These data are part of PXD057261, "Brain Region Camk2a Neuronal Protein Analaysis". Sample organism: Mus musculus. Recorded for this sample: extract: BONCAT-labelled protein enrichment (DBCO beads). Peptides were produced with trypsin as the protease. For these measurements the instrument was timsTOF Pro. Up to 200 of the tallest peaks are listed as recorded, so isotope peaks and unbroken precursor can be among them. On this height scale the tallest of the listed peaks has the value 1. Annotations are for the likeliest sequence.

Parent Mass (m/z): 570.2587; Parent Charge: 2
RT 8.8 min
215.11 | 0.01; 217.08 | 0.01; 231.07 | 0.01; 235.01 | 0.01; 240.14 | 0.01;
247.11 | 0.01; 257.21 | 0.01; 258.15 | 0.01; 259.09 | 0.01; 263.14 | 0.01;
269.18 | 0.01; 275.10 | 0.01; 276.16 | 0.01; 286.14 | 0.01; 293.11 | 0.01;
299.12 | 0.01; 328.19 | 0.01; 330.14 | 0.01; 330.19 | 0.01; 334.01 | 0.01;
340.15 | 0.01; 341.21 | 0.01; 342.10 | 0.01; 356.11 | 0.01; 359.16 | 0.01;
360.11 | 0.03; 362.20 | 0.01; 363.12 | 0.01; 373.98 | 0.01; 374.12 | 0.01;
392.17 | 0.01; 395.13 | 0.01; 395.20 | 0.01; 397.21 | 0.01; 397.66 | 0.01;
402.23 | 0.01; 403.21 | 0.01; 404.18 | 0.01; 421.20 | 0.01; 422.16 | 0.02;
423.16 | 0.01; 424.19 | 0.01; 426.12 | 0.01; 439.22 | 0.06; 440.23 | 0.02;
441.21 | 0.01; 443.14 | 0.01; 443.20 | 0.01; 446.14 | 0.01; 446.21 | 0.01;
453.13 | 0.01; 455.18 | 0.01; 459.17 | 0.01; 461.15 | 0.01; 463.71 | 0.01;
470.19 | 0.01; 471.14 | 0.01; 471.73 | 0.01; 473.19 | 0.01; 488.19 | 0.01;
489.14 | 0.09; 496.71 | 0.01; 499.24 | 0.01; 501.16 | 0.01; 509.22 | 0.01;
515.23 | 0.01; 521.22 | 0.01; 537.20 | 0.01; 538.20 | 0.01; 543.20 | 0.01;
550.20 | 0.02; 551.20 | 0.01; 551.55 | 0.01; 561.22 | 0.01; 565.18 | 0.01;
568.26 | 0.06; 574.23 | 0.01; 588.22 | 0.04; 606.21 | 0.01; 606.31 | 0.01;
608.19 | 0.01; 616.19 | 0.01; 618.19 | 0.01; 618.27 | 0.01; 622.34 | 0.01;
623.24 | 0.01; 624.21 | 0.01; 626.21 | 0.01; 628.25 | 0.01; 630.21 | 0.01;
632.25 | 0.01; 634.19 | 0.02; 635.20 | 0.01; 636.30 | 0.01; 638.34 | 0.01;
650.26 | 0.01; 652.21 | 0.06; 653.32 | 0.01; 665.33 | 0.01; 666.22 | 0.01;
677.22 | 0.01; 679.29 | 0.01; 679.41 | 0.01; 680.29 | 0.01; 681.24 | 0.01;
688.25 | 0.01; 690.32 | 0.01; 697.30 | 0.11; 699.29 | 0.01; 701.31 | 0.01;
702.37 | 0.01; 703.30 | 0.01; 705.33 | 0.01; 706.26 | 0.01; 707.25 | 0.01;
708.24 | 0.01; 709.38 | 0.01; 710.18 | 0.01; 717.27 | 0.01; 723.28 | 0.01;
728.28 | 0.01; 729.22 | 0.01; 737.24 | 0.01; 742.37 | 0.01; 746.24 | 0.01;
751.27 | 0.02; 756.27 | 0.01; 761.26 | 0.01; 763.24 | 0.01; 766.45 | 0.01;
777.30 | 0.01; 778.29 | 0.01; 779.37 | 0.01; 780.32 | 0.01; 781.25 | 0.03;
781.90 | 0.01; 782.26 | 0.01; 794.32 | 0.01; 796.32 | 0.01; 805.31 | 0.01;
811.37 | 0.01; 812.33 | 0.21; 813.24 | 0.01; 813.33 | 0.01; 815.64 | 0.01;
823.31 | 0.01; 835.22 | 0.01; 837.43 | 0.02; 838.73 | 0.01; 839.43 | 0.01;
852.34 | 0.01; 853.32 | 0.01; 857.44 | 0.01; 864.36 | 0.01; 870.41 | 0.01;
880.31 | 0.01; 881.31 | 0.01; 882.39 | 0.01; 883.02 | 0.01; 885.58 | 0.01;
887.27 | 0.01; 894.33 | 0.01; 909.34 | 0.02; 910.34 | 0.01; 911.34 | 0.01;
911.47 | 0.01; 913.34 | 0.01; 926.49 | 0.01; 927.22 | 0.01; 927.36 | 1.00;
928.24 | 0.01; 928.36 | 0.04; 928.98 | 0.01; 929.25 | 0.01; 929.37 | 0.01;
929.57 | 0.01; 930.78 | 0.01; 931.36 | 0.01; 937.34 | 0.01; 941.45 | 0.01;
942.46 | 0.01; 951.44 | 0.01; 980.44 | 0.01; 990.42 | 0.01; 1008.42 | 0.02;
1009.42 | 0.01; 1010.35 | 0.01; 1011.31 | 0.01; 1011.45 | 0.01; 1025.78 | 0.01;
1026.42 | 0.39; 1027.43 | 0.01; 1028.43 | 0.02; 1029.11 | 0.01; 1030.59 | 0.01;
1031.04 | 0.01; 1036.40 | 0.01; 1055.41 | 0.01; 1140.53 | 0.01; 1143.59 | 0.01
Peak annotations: y2+ +EK at 276.16; y3+ +Y at 439.22; y4+ +E at 568.26; y5+ +E at 697.30; y6+ +D at 812.33; y7+ +D at 927.36; y8+ +V at 1026.42; b3+ +IVD at 328.19; b7+ at 864.36; y3-H2O+ at 421.20; y5-H2O+ at 679.29; y5-H2O++ at 340.15; y6-H2O+ at 794.32; y6-H2O++ at 397.66; y7-H2O+ at 909.34; y7-H2O++ at 455.18; y8-H2O+ at 1008.42; internal-EE at 259.09; internal-EY-H2O at 275.10; internal-EY at 293.11; internal-DEE-H2O at 356.11; internal-DDE at 360.11; internal-DEE at 374.12; internal-VDDE at 459.17; internal-DDEE at 489.14; internal-EEYE at 551.20; y5-H2O+ 13C at 680.29; y6+ 13C at 813.33; y7+ 13C at 928.36; y7+ 13C2 at 929.37; y8-H2O+ 13C at 1009.42; y8+ 13C at 1027.43
Rank 1: IVDDEEYEK
Estimated confidence: 98%
Calculated mass: 1138.5030 Da; Share of listed intensity explained: 72%; Bond coverage: 7 of 8; Order not shown by the fragments: E8-K9